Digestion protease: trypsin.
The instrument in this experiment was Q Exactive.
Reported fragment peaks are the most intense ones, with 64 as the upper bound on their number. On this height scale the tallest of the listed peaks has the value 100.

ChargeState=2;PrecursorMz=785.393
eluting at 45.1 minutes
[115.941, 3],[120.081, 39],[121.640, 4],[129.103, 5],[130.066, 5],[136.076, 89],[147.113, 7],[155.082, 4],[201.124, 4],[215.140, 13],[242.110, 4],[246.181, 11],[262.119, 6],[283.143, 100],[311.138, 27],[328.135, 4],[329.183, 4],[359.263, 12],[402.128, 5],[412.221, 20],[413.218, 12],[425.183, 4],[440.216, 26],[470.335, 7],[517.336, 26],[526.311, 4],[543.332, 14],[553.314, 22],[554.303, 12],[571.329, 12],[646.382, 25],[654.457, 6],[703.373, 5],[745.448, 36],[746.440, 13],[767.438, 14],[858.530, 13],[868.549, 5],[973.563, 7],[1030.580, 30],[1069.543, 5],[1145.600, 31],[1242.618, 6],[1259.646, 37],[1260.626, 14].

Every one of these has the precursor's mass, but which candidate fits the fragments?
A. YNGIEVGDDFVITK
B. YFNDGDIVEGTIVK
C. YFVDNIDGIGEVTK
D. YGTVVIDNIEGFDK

B: YFNDGDIVEGTIVK.

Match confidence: 0.99
Labelled peaks: {"a2+": 283.143, "imm(Y)": 136.076, "imm(F)": 120.081, "y12+": 1259.646, "y7+": 745.448, "y11+": 1145.600, "y10+": 1030.580, "b2+": 311.138, "y5+": 517.336, "y6+": 646.382, "y8+": 858.530, "int. TI": 215.140, "y3+": 359.263, "y2+": 246.181, "y1+": 147.113, "y9+": 973.563, "int. FN": 262.119, "y12-NH3+": 1242.618, "y1-H2O+": 129.103, "int. NDGD": 402.128, "b3+": 425.183}